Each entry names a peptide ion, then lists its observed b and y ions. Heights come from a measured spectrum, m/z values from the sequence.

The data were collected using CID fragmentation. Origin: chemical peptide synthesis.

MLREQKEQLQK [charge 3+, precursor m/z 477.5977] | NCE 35
(147.113,13) (y1)
(201.120,1) (b3²⁺)
(245.132,10) (b2)
(265.641,1) (b4²⁺)
(275.171,9) (y2)
(323.182,2) (y5²⁺)
(329.671,4) (b5²⁺)
(387.229,18) (y6²⁺)
(388.255,20) (y3)
(393.718,18) (b6²⁺)
(401.233,16) (b3)
(451.259,42) (y7²⁺)
(516.314,31) (y4)
(522.269,18) (b8²⁺)
(530.276,94) (b4)
(578.811,41) (b9²⁺)
(593.831,57) (y9²⁺)
(642.840,51) (b10²⁺)
(645.357,60) (y5)
(650.373,100) (y10²⁺)
(658.334,49) (b5)
(773.452,8) (y6)
(786.429,23) (b6)
(901.510,1) (y7)
(915.472,1) (b7)
(1030.553,1) (y8)
(1043.530,1) (b8)
(1156.614,1) (b9)

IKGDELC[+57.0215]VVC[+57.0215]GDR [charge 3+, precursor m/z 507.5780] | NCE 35
(150.108,1) (b3²⁺)
(174.087,1) (y3²⁺)
(175.119,17) (y1)
(207.621,1) (b4²⁺)
(242.186,7) (b2)
(254.103,14) (y4²⁺)
(272.142,1) (b5²⁺)
(290.146,4) (y2)
(299.208,1) (b3)
(303.637,41) (y5²⁺)
(328.684,5) (b6²⁺)
(347.167,45) (y3)
(353.171,16) (y6²⁺)
(408.700,26) (b7²⁺)
(414.235,5) (b4)
(433.186,28) (y7²⁺)
(458.234,56) (b8²⁺)
(543.277,10) (b5)
(554.250,1) (y9²⁺)
(587.783,28) (b10²⁺)
(606.266,100) (y5)
(611.763,1) (y10²⁺)
(616.294,3) (b11²⁺)
(640.274,7) (y11²⁺)
(656.361,20) (b6)
(673.808,4) (b12²⁺)
(704.321,3) (y12²⁺)
(705.335,36) (y6)
(816.392,19) (b7)
(865.365,4) (y7)
(915.460,31) (b8)
(1014.529,8) (b9)

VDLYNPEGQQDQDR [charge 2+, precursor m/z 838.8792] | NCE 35
(290.146,1) (y2)
(328.187,1) (b3)
(418.204,58) (y3)
(488.210,1) (y8²⁺)
(491.250,40) (b4)
(533.231,4) (y4)
(593.758,35) (y10²⁺)
(605.293,1) (b5)
(661.290,4) (y5)
(702.346,4) (b6)
(789.345,22) (y13²⁺)
(789.349,22) (y6)
(831.388,2) (b7)
(846.370,2) (y7)
(888.410,8) (b8)
(975.413,8) (y8)
(1016.468,2) (b9)
(1072.465,1) (y9)
(1144.527,5) (b10)
(1186.508,100) (y10)
(1259.554,65) (b11)
(1349.572,1) (y11)
(1502.639,12) (b13)

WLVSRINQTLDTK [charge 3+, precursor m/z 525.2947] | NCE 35
(147.113,1) (y1)
(182.097,1) (y3²⁺)
(248.160,22) (y2)
(289.163,1) (y5²⁺)
(300.171,21) (b2)
(321.690,1) (b5²⁺)
(353.193,1) (y6²⁺)
(363.187,1) (y3)
(378.232,1) (b6²⁺)
(399.239,6) (b3)
(410.214,1) (y7²⁺)
(435.253,1) (b7²⁺)
(466.756,1) (y8²⁺)
(476.271,4) (y4)
(486.271,1) (b4)
(499.283,2) (b8²⁺)
(544.807,5) (y9²⁺)
(577.319,8) (y5)
(588.323,40) (y10²⁺)
(606.348,1) (b10²⁺)
(637.857,100) (y11²⁺)
(642.372,2) (b5)
(663.862,28) (b11²⁺)
(694.399,29) (y12²⁺)
(705.378,3) (y6)
(714.386,3) (b12²⁺)
(755.456,1) (b6)
(819.421,2) (y7)
(869.499,1) (b7)
(932.505,1) (y8)
(997.558,1) (b8)
(1088.606,1) (y9)
(1098.605,1) (b9)
(1175.638,1) (y10)
(1211.690,1) (b10)

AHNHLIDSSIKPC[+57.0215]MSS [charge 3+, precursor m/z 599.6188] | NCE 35
(193.082,25) (y2)
(209.103,6) (b2)
(230.606,1) (b4²⁺)
(287.148,17) (b5²⁺)
(323.146,2) (b3)
(324.122,9) (y3)
(343.690,43) (b6²⁺)
(355.154,1) (y6²⁺)
(401.204,80) (b7²⁺)
(411.696,6) (y7²⁺)
(444.720,41) (b8²⁺)
(455.212,3) (y8²⁺)
(460.205,11) (b4)
(484.153,5) (y4)
(498.728,8) (y9²⁺)
(544.778,57) (b10²⁺)
(556.242,28) (y10²⁺)
(573.289,39) (b5)
(581.206,76) (y5)
(612.784,5) (y11²⁺)
(657.352,4) (b12²⁺)
(686.373,26) (b6)
(709.301,81) (y6)
(737.855,100) (y13²⁺)
(794.877,28) (y14²⁺)
(801.400,30) (b7)
(822.385,50) (y7)
(863.406,1) (y15²⁺)
(888.432,8) (b8)
(909.417,18) (y8)
(975.464,9) (b9)
(996.449,19) (y9)
(1088.548,30) (b10)
(1111.476,23) (y10)
(1216.643,1) (b11)
(1224.560,1) (y11)

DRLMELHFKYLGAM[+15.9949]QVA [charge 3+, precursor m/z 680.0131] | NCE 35
(193.113,1) (b3²⁺)
(272.135,1) (b2)
(317.182,3) (y3)
(323.155,1) (b5²⁺)
(385.219,1) (b3)
(448.226,22) (b7²⁺)
(464.217,6) (y4)
(498.763,2) (y9²⁺)
(516.260,3) (b4)
(521.761,9) (b8²⁺)
(535.254,4) (y5)
(572.297,6) (y10²⁺)
(585.808,15) (b9²⁺)
(592.276,12) (y6)
(645.302,72) (b5)
(667.340,12) (b10²⁺)
(697.368,25) (y12²⁺)
(705.360,3) (y7)
(723.882,55) (b11²⁺)
(752.392,15) (b12²⁺)
(758.387,13) (b6)
(761.890,2) (y13²⁺)
(787.911,21) (b13²⁺)
(827.410,4) (y14²⁺)
(861.429,60) (b14²⁺)
(868.423,6) (y8)
(883.952,3) (y15²⁺)
(895.445,9) (b7)
(925.458,100) (b15²⁺)
(962.003,2) (y16²⁺)
(974.992,2) (b16²⁺)
(996.518,4) (y9)
(1042.514,5) (b8)
(1143.587,7) (y10)
(1170.609,1) (b9)
(1280.646,1) (y11)
(1333.672,1) (b10)
(1446.756,1) (b11)
(1503.778,1) (b12)
(1574.815,1) (b13)

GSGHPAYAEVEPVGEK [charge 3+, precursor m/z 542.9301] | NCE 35
(167.092,1) (y3²⁺)
(202.082,1) (b3)
(254.119,1) (b6²⁺)
(265.153,8) (y5²⁺)
(276.155,1) (y2)
(329.674,3) (y6²⁺)
(333.177,10) (y3)
(335.651,2) (b7²⁺)
(339.141,2) (b4)
(371.169,15) (b8²⁺)
(379.208,24) (y7²⁺)
(432.245,2) (y4)
(435.691,63) (b9²⁺)
(443.729,6) (y8²⁺)
(479.248,7) (y9²⁺)
(485.225,100) (b10²⁺)
(507.231,4) (b6)
(529.298,93) (y5)
(549.746,5) (b11²⁺)
(560.780,1) (y10²⁺)
(598.273,2) (b12²⁺)
(644.825,4) (y12²⁺)
(647.807,8) (b13²⁺)
(658.341,77) (y6)
(670.294,11) (b7)
(676.318,1) (b14²⁺)
(741.331,26) (b8)
(757.409,42) (y7)
(785.381,1) (y15²⁺)
(870.374,41) (b9)
(886.452,8) (y8)
(957.489,2) (y9)
(969.442,8) (b10)
(1098.485,4) (b11)

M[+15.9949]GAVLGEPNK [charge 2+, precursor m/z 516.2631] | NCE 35
(147.113,1) (y1)
(205.064,33) (b2)
(261.156,2) (y2)
(276.101,48) (b3)
(329.182,1) (y6²⁺)
(358.208,50) (y3)
(375.170,39) (b4)
(378.716,2) (y7²⁺)
(414.235,1) (y8²⁺)
(442.745,1) (y9²⁺)
(487.251,9) (y4)
(488.254,45) (b5)
(544.273,90) (y5)
(545.275,23) (b6)
(657.357,100) (y6)
(674.318,29) (b7)
(756.425,82) (y7)
(771.371,1) (b8)
(827.462,8) (y8)
(884.484,4) (y9)
(885.413,4) (b9)

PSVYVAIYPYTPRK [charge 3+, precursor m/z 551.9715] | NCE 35
(185.092,3) (b2)
(200.637,1) (y3²⁺)
(251.161,1) (y4²⁺)
(284.160,6) (b3)
(303.214,1) (y2)
(332.692,1) (y5²⁺)
(381.219,62) (y6²⁺)
(400.267,6) (y3)
(447.224,15) (b4)
(462.751,48) (y7²⁺)
(501.314,12) (y4)
(519.293,16) (y8²⁺)
(546.292,9) (b5)
(604.345,22) (y10²⁺)
(617.329,27) (b6)
(664.378,13) (y5)
(685.877,34) (y11²⁺)
(730.413,62) (b7)
(735.411,69) (y12²⁺)
(761.430,100) (y6)
(778.927,50) (y13²⁺)
(893.477,16) (b8)
(924.494,10) (y7)
(990.529,1) (b9)
(1037.578,1) (y8)
(1108.615,1) (y9)